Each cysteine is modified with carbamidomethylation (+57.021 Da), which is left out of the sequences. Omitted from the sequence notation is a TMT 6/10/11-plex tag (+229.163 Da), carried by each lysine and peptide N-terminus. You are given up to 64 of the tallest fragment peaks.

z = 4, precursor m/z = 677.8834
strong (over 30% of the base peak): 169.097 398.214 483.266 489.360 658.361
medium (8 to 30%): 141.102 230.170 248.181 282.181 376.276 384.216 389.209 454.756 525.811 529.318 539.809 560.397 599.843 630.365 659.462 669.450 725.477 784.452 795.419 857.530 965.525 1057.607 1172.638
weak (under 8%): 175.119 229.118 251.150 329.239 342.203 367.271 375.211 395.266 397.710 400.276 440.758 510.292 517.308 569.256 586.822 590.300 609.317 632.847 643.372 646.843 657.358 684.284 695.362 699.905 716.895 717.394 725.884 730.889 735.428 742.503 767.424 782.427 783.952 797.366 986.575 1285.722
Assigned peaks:
376.28  y1
489.36  y2
560.40  y3
659.46  y4
767.42  y12^2
329.24  b1
400.28  b2
529.32  b3
658.36  b4
795.42  b5
398.21  b5^2
454.76  b6^2
965.53  b7
483.27  b7^2
539.81  b8^2
742.50  y5-CH4SO
857.53  y6-CH4SO
986.58  y7-CH4SO
1057.61  y8-CH4SO
1172.64  y9-CH4SO
1285.72  y10-CH4SO
735.43  y12-CH4SO^2
389.21  b5-H2O^2
630.37  a4
141.10  PA-CO internal
169.10  PA internal
229.12  LD internal
251.15  HL internal
282.18  IPA internal
342.20  LLD internal
395.27  IPAL internal
510.29  PALLD internal
230.17  tag ion
Possible sequences:
1. VAEEHLGIPALLDAEDM(ox)VALK	good, 90%
PTMs: oxidation on M17; Molecular formula: C115[13C]8H204N26[15N]2O37S; Monoisotopic mass: 2707.4872 Da; Precursor neutral mass: 2707.504 Da; Stretches of unproven order: A10-M17

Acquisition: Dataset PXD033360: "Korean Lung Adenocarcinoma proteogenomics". The biological material was derived from Homo sapiens. Recorded for this sample: material: lung tissue; clinical group: never-smoker lung adenocarcinoma without EGFR or ALK alteration; extract: tryptic peptides, high-pH reversed-phase fraction, global proteome; fraction: 13. Protein digestion was performed with trypsin. Which instrument and fragmentation? Q Exactive and HCD.